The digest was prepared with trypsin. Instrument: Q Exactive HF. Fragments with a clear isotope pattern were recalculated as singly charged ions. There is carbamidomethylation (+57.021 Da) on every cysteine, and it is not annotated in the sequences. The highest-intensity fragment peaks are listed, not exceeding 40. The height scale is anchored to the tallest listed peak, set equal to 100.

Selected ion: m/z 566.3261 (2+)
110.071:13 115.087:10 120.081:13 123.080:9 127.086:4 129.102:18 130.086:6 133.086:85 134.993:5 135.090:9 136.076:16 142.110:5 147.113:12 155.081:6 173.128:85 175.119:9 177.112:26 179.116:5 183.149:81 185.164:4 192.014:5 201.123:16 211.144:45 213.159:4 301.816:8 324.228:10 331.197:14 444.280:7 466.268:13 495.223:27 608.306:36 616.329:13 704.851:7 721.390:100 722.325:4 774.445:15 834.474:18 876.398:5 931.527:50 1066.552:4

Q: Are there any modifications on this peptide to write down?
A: Negative.

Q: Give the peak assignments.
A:
129.102 → y1-H2O
130.086 → y1-NH3
147.113 → y1
173.128 → a2
183.149 → int IP-CO
201.123 → b2
211.144 → int IP
324.228 → int IPI
466.268 → y8++
495.223 → y4
608.306 → y5
721.390 → y6
834.474 → y7
931.527 → y8

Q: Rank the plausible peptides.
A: SIPIILCSTK (confident)